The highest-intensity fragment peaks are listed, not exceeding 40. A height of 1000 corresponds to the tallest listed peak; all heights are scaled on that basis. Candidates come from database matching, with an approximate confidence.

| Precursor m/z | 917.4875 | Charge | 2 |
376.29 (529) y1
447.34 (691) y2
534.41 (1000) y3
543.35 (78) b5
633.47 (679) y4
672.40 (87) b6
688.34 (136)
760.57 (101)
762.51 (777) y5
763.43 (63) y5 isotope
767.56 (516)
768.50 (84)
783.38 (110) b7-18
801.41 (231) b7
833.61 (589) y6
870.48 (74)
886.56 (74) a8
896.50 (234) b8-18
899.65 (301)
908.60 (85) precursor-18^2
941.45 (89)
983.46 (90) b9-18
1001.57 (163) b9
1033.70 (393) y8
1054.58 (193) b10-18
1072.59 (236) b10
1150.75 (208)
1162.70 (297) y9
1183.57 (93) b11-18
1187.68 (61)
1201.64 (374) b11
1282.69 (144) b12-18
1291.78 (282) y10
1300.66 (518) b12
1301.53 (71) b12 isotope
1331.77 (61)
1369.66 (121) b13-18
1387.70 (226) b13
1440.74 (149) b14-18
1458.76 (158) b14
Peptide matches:
* LAETQEEISAEVSAK(tmt) (confidence 0.99)
Chemical formula: C75[13C]4H133N18[15N]O30
Calculated mass: 1832.9570 Da
Error: +1.9 ppm
Explained intensity: 84%
Backbone bonds with an ion: 9 of 14
Protein match: Putative RNA-binding protein Luc7-like 1 (LUC7L, Q9NQ29)
Position in protein: 108-122

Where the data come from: The sample analysed here came from Homo sapiens. Recorded for this sample: run type: fraction series; strain: Jurkat; material: cells; health: T-cell acute lymphoblastic leukemia cell line; time: 4 hours; tmt channels: vehicle (DMSO) x3, ALV1 1 µM, ALV2 1 µM; fraction: 23. Digestion: trypsin. MS instrument: Orbitrap Fusion Lumos | fragmentation: CID. Fragment m/z values are accurate only to about 0.5.